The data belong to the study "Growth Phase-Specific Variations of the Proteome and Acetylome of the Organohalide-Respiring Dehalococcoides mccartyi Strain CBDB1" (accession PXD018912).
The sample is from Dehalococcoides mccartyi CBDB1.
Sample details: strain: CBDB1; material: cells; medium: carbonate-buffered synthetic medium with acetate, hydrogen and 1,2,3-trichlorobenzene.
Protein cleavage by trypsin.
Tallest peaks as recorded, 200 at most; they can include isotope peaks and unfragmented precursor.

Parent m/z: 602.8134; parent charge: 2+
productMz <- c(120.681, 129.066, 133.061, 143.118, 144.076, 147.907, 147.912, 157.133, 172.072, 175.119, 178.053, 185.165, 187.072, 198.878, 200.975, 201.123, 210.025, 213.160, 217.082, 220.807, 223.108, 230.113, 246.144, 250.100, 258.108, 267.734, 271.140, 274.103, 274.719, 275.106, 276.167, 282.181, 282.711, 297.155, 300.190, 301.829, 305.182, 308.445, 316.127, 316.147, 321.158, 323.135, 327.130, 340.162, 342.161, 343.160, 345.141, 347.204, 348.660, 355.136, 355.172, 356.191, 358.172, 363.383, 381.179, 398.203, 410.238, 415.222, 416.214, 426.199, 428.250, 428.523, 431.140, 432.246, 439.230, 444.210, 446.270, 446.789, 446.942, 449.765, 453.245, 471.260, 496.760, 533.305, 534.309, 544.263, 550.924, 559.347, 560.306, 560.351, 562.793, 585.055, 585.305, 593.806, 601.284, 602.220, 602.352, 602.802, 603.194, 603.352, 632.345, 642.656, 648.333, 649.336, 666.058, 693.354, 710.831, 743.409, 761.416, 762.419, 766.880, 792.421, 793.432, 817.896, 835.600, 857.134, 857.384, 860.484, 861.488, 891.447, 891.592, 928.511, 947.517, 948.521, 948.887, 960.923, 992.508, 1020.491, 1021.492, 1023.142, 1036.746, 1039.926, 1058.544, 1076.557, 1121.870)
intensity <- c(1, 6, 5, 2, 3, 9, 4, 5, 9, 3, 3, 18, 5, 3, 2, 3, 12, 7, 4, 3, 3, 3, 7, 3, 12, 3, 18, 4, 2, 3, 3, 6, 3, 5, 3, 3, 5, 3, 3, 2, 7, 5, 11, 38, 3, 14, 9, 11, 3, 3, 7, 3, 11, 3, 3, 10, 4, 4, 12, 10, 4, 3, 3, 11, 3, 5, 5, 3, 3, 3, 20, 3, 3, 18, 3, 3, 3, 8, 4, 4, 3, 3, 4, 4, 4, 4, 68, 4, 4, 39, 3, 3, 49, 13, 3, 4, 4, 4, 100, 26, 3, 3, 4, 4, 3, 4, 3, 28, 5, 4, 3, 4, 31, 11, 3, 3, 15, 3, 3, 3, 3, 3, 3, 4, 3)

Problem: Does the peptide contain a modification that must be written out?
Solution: No.

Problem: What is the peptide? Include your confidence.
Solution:
#1 AGESVLDSVATR [99%]

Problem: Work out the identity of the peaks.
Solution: 129.066 [b2] | 175.119 [y1] | 185.165 [int(VL-CO)] | 187.072 [int(GE)] | 213.160 [int(VL)] | 217.082 [int(ES)] | 230.113 [a3] | 258.108 [b3] | 274.103 [int(GES)] | 276.167 [y2] | 282.181 [int(SVL-H2O)] | 300.190 [int(SVL)] | 327.130 [b4-H2O] | 345.141 [b4] | 347.204 [y3] | 415.222 [int(SVLD)] | 416.214 [a5] | 426.199 [b5-H2O] | 444.210 [b5] | 446.270 [y4] | 533.305 [y5] | 534.309 [y5 M+1] | 593.806 [parent-H2O 2+] | 648.333 [y6] | 649.336 [y6 M+1] | 743.409 [y7-H2O] | 761.416 [y7] | 762.419 [y7 M+1] | 860.484 [y8] | 861.488 [y8 M+1] | 947.517 [y9] | 948.521 [y9 M+1] | 1058.544 [y10-H2O] | 1076.557 [y10]

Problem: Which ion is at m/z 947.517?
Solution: The ion observed at m/z 947.517 is y9. It represents the last 9 residues (SVLDSVATR), charge 1+.

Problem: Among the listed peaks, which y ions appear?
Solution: y1, y2, y3, y4, y5, y6, y7, y8, y9 and y10.

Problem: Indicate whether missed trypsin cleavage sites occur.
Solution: The peptide contains none.